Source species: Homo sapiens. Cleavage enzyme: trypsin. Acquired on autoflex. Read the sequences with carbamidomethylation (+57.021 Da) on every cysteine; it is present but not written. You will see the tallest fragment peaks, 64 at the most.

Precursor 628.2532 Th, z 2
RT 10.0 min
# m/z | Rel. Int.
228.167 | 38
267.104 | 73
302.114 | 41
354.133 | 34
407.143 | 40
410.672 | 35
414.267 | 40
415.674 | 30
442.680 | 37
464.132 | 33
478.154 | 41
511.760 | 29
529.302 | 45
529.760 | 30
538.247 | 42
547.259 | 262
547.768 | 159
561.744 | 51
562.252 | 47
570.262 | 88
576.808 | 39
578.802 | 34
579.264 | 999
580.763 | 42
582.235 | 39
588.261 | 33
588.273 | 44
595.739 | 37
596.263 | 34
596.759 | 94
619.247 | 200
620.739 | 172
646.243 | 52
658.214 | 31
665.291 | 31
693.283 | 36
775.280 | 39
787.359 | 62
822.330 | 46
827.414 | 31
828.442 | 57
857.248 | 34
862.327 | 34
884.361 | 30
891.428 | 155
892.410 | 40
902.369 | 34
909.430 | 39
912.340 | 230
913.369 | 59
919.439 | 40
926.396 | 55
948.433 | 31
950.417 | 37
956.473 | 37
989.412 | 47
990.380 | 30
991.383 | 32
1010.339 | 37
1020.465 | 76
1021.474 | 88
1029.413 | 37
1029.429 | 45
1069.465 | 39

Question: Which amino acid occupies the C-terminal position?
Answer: K (lysine).

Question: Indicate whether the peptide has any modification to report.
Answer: Yes, the following: oxidation on M5 and phosphorylation on S7.

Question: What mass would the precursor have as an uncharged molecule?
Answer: 1254.492 Da, where the mass equals 2 times (m/z − 1.00728).

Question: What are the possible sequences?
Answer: HESQM(ox)DS(ph)VVK (0.98)

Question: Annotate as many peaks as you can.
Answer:
  579.264 parent-H3PO4++
  912.340 b8-H3PO4
  619.247 parent-H2O++
  891.428 y8-H3PO4
  1021.474 y9-H3PO4 13C
  1020.465 y9-H3PO4
  267.104 b2
  989.412 y8
  529.302 y5-H3PO4
  414.267 y4-H3PO4
  407.143 b7-H3PO4++
  442.680 y7-H2O++
  1010.339 b8
  902.369 y7
  884.361 y7-H2O

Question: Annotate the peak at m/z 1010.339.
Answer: For m/z 1010.339, the assignment is b8: the first 8 residues (HESQMDSV), charge 1+.

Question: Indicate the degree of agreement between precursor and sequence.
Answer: theoretical_mz=628.2549; error=-2.6 ppm.

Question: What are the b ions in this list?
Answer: b2 and b8.

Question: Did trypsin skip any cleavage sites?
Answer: There are none.